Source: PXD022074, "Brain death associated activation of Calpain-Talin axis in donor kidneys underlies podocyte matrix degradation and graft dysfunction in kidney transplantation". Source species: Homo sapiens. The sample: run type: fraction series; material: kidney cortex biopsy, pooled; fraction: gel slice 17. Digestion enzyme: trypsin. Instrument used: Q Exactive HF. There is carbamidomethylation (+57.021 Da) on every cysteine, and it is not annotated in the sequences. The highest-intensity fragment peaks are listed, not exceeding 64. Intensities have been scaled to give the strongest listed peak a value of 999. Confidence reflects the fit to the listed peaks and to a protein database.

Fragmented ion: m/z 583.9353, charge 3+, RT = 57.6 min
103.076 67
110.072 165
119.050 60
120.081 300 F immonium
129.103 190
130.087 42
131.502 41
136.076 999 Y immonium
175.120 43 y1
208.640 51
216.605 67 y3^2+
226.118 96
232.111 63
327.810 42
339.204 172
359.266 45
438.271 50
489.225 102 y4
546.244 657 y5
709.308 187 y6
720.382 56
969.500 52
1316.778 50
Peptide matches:
#1 KIMDWFGYYGGPCR [0.90]
Elemental formula: C81H112N20O20S2 | Calculated mass: 1748.7803 Da | Precursor mass error: +2.1 ppm | Cleavages seen: 5 of 13 | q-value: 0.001 | Protein match: 4-hydroxy-2-oxoglutarate aldolase, mitochondrial (HOGA1, Q86XE5) | Position in protein: 290-303 | Residues whose order the peaks leave open: K1-Y8, P12-C13